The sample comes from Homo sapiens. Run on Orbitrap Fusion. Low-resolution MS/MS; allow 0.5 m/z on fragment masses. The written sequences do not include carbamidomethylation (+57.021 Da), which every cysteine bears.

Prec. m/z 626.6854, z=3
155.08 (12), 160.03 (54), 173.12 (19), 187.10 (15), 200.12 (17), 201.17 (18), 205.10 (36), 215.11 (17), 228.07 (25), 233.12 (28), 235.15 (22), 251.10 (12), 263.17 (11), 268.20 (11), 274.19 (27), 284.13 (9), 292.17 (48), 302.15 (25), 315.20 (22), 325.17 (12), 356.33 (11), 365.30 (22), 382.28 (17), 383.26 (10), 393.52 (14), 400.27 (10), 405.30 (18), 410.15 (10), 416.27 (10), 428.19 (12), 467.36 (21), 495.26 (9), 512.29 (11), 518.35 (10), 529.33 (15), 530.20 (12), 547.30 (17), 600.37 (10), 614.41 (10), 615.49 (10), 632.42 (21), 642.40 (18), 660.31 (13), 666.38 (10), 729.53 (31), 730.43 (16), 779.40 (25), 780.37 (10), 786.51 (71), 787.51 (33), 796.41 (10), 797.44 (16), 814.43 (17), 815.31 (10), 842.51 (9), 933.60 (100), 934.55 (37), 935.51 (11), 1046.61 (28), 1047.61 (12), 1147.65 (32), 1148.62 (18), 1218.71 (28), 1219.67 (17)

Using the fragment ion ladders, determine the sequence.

At charge 3+, a precursor m/z of 626.6854 gives a neutral mass of 1877.034 Da.

y ions read from the C-terminal end; the starting point is water plus a proton (19.018):
y(n) 155.08: +136.06 = residues left unassigned
y(n) 292.17: +137.09 = H
y(n) 405.30: +113.13 = L/I
y(n) 518.35: +113.05 = L/I
y(n) 632.42: +114.07 = N
y(n) 729.53: +97.11 = P
y(n) 786.51: +56.98 = G
y(n) 933.60: +147.09 = F
y(n) 1046.61: +113.01 = L/I
y(n) 1147.65: +101.04 = T
y(n) 1218.71: +71.06 = A
From the end of the y ladder to the whole peptide (MH+): 659.33 = residues left unassigned

b ions: N-terminus first, starting mass one proton (1.007):
b2 233.12: +232.11 = a gap that could be M + T
b(n) 547.30: +314.18 = a gap that could be K/Q + W
b(n) 660.31: +113.01 = L/I

So far the sequence reads (232.11 Da)(314.18 Da)LATLFGPNLLH(136.06 Da), with masses in place of the unread parts. L is written for L/I.

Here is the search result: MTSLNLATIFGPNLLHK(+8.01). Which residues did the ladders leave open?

232.11: MT, 232.088 by calculation
314.18: SLN, 314.159 by calculation
136.06: K(+8.01), 136.109 by calculation
Whole peptide: calculated 1877.032 Da, measured 1877.034.

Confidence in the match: very strong, 99%
Fragment matches:
y(1) 155.08
y(2) 292.17
y(3) 405.30
y(4) 518.35
y(5) 632.42
y(6) 729.53
y(6)(2+) 365.30
y(7) 786.51
y(8) 933.60
y(8)(2+) 467.36
y(9) 1046.61
y(10) 1147.65
y(11) 1218.71
y(12)(2+) 666.38
b(2) 233.12
b(5) 547.30
b(6) 660.31
y(5)-18 614.41
b(2)-18 215.11
b(3)-18 302.15
b(5)-18 529.33
b(6)-18 642.40
a(2) 205.10
y(2)-18 or b(5)(2+) 274.19
b(8)-18 or y(15)-18(2+) 814.43
y(6) iso1 730.43
y(7) iso1 787.51
y(8) iso1 934.55
y(9) iso1 1047.61
y(10) iso1 1148.62
y(11) iso1 1219.67